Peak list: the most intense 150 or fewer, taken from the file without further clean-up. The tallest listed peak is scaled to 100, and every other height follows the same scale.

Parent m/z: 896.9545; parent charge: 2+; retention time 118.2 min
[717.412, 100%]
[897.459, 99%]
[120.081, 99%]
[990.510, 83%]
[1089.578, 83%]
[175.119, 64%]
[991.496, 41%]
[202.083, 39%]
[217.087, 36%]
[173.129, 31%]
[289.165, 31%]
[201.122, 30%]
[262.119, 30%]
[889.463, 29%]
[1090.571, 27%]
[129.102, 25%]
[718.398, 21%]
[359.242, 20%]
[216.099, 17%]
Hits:
1) FNTNGGIVTGDGMGIALR - 0.90
Calculated mass: 1791.8938 Da
Precursor error: +0.4 ppm
Intensity explained: 58%
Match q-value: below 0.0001
Taxon: Proteus mirabilis
Order taken from the database: F1-N2, T3-I7, G10-D11, G12-I15, A16-L17
Matched peaks: 120.081 -> Imm-F, 175.119 -> y1, 216.099 -> internal NT, 262.119 -> b2, 359.242 -> y3, 717.412 -> y7, 889.463 -> y9, 990.510 -> y10, 1089.578 -> y11

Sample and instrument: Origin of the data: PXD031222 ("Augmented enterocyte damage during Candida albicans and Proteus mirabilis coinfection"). Species in the dataset: Candida albicans and Proteus mirabilis HI4320. Recorded for this sample: strain: HI4320; medium: KBM cell culture medium; treatment: none (unconditioned medium); time: 5 h. Proteolytic enzyme: trypsin. Spectra from Q Exactive HF.